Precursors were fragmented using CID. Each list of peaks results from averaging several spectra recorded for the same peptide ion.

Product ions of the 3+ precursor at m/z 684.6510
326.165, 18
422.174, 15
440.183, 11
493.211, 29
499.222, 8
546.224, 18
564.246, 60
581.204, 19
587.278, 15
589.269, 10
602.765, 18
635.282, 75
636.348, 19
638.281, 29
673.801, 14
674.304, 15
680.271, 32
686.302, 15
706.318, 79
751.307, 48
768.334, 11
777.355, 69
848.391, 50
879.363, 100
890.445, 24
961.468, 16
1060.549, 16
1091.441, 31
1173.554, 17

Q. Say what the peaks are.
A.
internal PDL: 326.165
y3: 422.174
b8^2+: 440.183
y4: 493.211
internal PAC[Carbamidomethyl]VA: 499.222
b10^2+: 546.224
y5: 564.246
b5: 581.204
y12^2+: 587.278
b11^2+: 602.765
y6: 635.282
b12^2+: 638.281
b13^2+: 673.801
b13^2+ isotope: 674.304
b6: 680.271
y7: 706.318
b7: 751.307
y8: 777.355
y9: 848.391
b8: 879.363
y10: 961.468
b10: 1091.441
y12: 1173.554

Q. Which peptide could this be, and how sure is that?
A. DHPAC[Carbamidomethyl]VAQPDLAAAAAASC[Carbamidomethyl]R
Reliability: 99%

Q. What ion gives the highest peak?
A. For m/z 879.363, the assignment is b8: the first 8 residues (DHPACVAQ), charge 1+.